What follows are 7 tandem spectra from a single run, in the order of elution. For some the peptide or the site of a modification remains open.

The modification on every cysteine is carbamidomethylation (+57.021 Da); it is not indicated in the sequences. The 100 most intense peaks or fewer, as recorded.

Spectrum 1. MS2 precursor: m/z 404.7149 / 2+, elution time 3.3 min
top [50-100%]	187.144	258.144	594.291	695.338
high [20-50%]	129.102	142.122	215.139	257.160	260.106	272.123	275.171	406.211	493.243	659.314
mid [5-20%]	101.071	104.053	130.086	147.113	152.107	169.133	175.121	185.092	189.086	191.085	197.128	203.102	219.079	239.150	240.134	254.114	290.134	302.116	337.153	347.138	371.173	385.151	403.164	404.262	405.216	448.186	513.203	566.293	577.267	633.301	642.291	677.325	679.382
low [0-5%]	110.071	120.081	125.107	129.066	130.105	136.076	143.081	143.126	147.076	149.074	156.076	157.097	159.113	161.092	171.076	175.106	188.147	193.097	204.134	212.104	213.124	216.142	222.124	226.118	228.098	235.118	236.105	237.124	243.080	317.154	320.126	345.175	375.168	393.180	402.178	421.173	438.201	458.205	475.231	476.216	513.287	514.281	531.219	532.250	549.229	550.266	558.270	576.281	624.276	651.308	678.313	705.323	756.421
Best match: ITTSMQK (0.90)
Calculated monoisotopic mass: 807.4160 Da | Cleavages seen: 5 of 6
Identified fragments: 101.071 (imm. Q); 104.053 (imm. M); 129.102 (y1-18); 130.086 (y1-17); 130.105 (y1-18+i); 147.113 (y1); 161.092 (TS-28 internal); 171.076 (TS-18 internal); 175.106 (TT-28 internal); 185.092 (TT-18 internal); 187.144 (a2); 188.147 (a2+i); 189.086 (TS internal); 191.085 (SM-28 internal); 197.128 (b2-18); 203.102 (TT internal); 215.139 (b2); 216.142 (b2+i); 219.079 (SM internal); 257.160 (y2-18); 258.144 (y2-17); 260.106 (MQ internal); 272.123 (TTS-18 internal); 275.171 (y2); 290.134 (TTS internal); 302.116 (TSM-18 internal); 320.126 (TSM internal); 347.138 (SMQ internal); 421.173 (TTSM internal); 448.186 (TSMQ internal); 475.231 (y4-18); 476.216 (y4-17); 493.243 (y4); 576.281 (y5-18); 577.267 (y5-17); 594.291 (y5); 677.325 (y6-18); 678.313 (y6-17); 695.338 (y6)

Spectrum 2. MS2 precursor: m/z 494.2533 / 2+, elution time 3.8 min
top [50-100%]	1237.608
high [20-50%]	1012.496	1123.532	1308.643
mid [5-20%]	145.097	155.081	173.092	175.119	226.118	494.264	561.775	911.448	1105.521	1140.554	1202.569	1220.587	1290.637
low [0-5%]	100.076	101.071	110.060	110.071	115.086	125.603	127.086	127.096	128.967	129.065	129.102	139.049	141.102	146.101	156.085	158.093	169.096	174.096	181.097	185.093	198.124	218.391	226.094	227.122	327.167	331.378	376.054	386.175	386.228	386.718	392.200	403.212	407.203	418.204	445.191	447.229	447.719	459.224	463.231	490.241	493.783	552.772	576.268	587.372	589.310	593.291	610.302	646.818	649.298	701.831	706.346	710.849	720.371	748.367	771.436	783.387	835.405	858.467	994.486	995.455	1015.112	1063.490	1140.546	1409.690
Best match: unidentified

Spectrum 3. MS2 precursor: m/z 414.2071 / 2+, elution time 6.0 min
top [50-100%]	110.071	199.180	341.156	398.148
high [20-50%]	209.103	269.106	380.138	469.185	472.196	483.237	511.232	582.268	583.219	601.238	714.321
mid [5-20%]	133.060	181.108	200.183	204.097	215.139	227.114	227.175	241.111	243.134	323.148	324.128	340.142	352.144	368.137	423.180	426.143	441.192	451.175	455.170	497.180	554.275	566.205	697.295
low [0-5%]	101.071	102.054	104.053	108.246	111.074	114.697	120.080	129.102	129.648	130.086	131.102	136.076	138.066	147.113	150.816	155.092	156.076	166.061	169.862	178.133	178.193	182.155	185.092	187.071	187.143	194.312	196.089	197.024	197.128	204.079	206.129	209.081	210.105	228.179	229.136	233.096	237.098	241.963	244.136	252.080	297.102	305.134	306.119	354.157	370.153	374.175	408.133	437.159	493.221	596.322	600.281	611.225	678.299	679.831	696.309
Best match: unassigned

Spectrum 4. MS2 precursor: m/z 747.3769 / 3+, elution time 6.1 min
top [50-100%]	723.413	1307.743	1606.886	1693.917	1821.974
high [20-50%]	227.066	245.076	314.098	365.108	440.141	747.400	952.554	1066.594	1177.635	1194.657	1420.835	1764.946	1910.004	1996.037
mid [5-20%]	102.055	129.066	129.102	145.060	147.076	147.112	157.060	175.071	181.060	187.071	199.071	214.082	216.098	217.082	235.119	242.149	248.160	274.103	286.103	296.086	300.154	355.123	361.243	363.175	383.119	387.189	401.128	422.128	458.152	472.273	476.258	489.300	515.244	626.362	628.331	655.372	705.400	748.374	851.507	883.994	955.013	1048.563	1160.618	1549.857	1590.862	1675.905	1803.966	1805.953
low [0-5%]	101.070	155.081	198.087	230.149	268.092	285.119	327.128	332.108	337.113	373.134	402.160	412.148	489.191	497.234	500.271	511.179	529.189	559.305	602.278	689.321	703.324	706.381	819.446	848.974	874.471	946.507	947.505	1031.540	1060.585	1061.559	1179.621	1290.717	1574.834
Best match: EDSSGASGEILQNTKPHQITK (0.99)
Calculated monoisotopic mass: 2239.1081 Da | Cleavages seen: 19 of 20
Identified fragments: 101.070 (imm. Q); 102.055 (a1); 129.066 (GA internal); 129.102 (y1-18); 145.060 (SG internal); 147.076 (SS-28 internal); 147.112 (y1); 157.060 (SS-18 internal); 175.071 (SS internal); 187.071 (GE internal); 198.087 (NT-18 internal); 216.098 (NT internal); 217.082 (a2); 227.066 (b2-18); 230.149 (y2-18); 235.119 (PH internal); 242.149 (LQ internal); 245.076 (b2); 248.160 (y2); 274.103 (SGE internal); 300.154 (GEI internal); 314.098 (b3-18); 332.108 (b3); 361.243 (y3); 363.175 (PHQ internal); 387.189 (SGEI internal); 401.128 (b4-18); 458.152 (b5-18); 472.273 (y4-17); 476.258 (PHQI internal); 489.300 (y4); 529.189 (b6-18); 626.362 (y5); 705.400 (y6-18); 706.381 (y6-17); 723.413 (y6); 851.507 (y7); 874.471 (y16-17(2+)); 952.554 (y8); 955.013 (y18(2+)); 1066.594 (y9); 1177.635 (y10-17); 1194.657 (y10); 1290.717 (y11-17); 1307.743 (y11); 1420.835 (y12); 1549.857 (y13); 1606.886 (y14); 1675.905 (y15-18); 1693.917 (y15); 1764.946 (y16); 1803.966 (y17-18); 1821.974 (y17); 1996.037 (y19)

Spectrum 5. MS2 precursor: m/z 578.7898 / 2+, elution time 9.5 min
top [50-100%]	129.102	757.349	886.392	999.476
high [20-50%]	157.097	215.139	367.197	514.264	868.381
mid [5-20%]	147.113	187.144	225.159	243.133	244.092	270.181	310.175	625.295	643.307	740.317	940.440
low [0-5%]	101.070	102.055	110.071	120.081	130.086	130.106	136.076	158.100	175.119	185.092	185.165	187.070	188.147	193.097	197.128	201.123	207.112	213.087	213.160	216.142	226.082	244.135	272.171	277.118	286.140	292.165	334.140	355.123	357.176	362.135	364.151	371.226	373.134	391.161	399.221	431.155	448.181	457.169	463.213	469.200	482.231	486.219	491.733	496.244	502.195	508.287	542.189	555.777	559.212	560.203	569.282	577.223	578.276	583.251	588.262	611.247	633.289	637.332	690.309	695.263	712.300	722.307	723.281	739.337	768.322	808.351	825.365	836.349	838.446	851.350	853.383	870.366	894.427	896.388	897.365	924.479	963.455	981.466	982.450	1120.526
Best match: unidentified

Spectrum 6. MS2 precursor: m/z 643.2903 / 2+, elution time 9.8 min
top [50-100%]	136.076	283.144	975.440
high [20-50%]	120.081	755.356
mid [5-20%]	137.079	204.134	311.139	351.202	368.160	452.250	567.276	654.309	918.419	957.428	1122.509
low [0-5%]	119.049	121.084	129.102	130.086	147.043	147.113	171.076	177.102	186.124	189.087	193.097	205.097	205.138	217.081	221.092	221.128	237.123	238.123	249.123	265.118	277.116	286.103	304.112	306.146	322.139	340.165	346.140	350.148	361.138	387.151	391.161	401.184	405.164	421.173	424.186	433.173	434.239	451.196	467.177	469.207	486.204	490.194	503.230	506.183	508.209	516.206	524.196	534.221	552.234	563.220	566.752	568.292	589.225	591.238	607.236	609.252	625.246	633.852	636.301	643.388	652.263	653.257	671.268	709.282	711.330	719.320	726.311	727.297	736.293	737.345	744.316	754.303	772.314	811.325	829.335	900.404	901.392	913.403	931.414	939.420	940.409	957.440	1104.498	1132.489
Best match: unknown

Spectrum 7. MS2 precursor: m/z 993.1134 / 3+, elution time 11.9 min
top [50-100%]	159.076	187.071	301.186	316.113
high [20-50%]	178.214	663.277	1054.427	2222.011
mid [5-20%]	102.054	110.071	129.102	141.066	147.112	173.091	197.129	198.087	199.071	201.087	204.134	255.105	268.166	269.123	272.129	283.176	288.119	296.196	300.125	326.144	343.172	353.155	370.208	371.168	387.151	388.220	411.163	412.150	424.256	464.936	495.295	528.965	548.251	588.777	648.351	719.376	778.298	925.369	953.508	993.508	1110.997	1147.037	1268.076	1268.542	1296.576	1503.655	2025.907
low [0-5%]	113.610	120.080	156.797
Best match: DAEAGGGGAAPVVQSHASFTIEFDDCSPGK (0.90)
Calculated monoisotopic mass: 2976.3196 Da | Cleavages seen: 13 of 29
Identified fragments: 102.054 (imm. E); 110.071 (imm. H); 120.080 (imm. F); 129.102 (y1-18); 147.112 (y1); 159.076 (a2); 173.091 (AE-28 internal); 187.071 (b2); 197.129 (PV internal); 201.087 (AE internal); 204.134 (y2); 268.166 (APV internal); 283.176 (y3-18); 288.119 (a3); 296.196 (PVV internal); 301.186 (y3); 316.113 (b3); 353.155 (QSH internal); 370.208 (y4-18); 387.151 (b4); 388.220 (y4); 424.256 (PVVQ internal); 548.251 (y5); 663.277 (y6); 778.298 (y7); 925.369 (y8); 1054.427 (y9); 1268.542 (y11)

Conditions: Sample conditions: material: cells. Protease for the digest: trypsin. Acquisition instrument: Orbitrap Fusion Lumos.